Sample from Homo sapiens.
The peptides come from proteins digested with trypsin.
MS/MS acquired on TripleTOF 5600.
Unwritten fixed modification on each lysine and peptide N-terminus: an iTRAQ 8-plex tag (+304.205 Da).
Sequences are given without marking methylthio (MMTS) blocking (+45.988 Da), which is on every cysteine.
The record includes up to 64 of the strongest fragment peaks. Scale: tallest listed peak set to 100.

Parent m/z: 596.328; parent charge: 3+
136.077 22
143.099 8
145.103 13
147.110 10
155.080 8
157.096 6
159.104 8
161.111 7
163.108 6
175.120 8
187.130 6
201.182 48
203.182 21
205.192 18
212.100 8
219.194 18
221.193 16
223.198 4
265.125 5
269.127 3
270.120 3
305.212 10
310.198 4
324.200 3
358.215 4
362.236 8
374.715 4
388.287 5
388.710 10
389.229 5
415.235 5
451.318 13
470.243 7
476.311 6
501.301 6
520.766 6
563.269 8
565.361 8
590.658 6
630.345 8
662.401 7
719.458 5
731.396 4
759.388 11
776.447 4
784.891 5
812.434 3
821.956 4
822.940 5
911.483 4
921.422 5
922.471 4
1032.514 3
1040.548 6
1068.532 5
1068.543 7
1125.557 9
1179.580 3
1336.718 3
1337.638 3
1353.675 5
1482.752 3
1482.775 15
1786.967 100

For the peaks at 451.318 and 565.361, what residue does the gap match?
gap=114.043; residue=asparagine (N); residue mass=114.043

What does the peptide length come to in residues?
A total of 10 residues.

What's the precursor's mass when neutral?
Computed: 1785.962 Da. Method: (m/z − 1.00728) × 3.

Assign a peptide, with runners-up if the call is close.
- GREEYEGPNK 0.90

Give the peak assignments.
y1 +K at 451.318, y2 +N at 565.361, y3 +P at 662.401, b1 +G at 362.236, b4++ +REE at 388.710, b5++ +Y at 470.243, b6 +E at 1068.532, b7 +G at 1125.557, b7++ at 563.269, b2-NH3 at 501.301, b3-NH3 at 630.345, b4-NH3 at 759.388, b5-NH3 at 922.471, precursor-NH3+++ at 590.658, Y immonium at 136.077, cleaved tag at 305.212

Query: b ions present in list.
b1, b4, b5, b6 and b7.

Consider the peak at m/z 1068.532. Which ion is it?
The peak at m/z 1068.532 is assigned to b6, which represents the first 6 residues (GREEYE), charge 1+.

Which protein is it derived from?
Splicing factor, proline- and glutamine-rich (SFPQ, P23246), residues 694 to 703.

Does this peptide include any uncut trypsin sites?
1; cleavage was missed after R2.